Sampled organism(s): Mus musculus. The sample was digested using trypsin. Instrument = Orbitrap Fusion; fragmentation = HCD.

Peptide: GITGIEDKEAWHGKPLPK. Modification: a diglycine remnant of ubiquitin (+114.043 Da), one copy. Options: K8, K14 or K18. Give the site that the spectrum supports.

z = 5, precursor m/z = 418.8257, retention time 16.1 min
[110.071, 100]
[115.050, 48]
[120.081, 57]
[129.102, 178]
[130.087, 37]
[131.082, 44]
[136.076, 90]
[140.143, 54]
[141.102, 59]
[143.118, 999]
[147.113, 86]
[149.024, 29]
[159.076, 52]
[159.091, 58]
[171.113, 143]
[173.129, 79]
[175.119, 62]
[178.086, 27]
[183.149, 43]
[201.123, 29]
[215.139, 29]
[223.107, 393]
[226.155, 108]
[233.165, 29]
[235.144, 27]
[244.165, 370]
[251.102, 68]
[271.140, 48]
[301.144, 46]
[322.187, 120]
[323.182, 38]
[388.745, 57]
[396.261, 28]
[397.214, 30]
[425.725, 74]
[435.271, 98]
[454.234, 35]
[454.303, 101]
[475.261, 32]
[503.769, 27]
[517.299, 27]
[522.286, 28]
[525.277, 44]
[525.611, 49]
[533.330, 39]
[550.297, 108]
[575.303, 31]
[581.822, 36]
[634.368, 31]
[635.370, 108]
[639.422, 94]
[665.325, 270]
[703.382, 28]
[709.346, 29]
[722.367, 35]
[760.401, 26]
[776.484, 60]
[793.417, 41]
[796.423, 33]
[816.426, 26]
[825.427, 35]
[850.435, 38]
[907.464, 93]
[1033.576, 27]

What is seen for y7(2+) at 388.745, y6 at 639.422 and y7 at 776.484 fits K8 and does not fit K14. Supporting ion data: y1 at 147.113, y4 at 454.303 and y6 at 639.422. Fit: K8, not K18. Result: site K8, GITGIEDK(gg)EAWHGKPLPK.

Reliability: 99%
Interpreted peaks: 143.118 a2 | 244.165 y2 | 129.102 y1-H2O | 171.113 b2 | 226.155 y2-H2O | 454.303 y4 | 110.071 imm(H) | 639.422 y6 | 147.113 y1 | 776.484 y7 | 159.091 imm(W) | 388.745 y7(2+) | 159.076 internal-TG | 131.082 internal-TG-CO | 323.182 internal-HGK | 130.087 y1-NH3 | 581.822 y10(2+) | 215.139 internal-IT | 396.261 internal-GKPL | 517.299 y9(2+) | 1033.576 y9 | 760.401 y12(2+) | 816.426 y13-NH3(2+)